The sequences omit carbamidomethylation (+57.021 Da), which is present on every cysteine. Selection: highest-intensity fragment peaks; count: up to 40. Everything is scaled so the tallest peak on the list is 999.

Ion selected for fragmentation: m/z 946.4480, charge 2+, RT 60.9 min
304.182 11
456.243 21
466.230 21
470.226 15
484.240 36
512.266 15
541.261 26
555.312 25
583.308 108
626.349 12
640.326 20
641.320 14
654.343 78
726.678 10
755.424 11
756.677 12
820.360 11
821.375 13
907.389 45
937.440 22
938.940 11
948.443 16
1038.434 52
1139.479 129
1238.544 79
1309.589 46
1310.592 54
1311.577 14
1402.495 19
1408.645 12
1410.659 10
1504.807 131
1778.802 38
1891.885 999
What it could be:
1. LPDSAVAVTMSECEVGAR 0.90
Theoretical neutral mass: 1890.8815 Da; Precursor error: -0.1 ppm; Bond coverage: 8 of 17
What each peak is:
304.182 11 ?
456.243 21 a5
466.230 21 b5-H2O
470.226 15 internal PDSAV
484.240 36 b5
512.266 15 ?
541.261 26 internal PDSAVA
555.312 25 a6
583.308 108 b6
626.349 12 a7
640.326 20 ?
641.320 14 ?
654.343 78 b7
726.678 10 ?
755.424 11 ?
756.677 12 ?
820.360 11 y7
821.375 13 ?
907.389 45 y8
937.440 22 prec-H2O^2
938.940 11 ?
948.443 16 ?
1038.434 52 y9
1139.479 129 y10
1238.544 79 y11
1309.589 46 y12
1310.592 54 y12 13C
1311.577 14 ?
1402.495 19 ?
1408.645 12 y13
1410.659 10 ?
1504.807 131 ?
1778.802 38 y17
1891.885 999 prec

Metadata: Cleaved with trypsin. Tandem mass spectra were obtained on timsTOF Pro.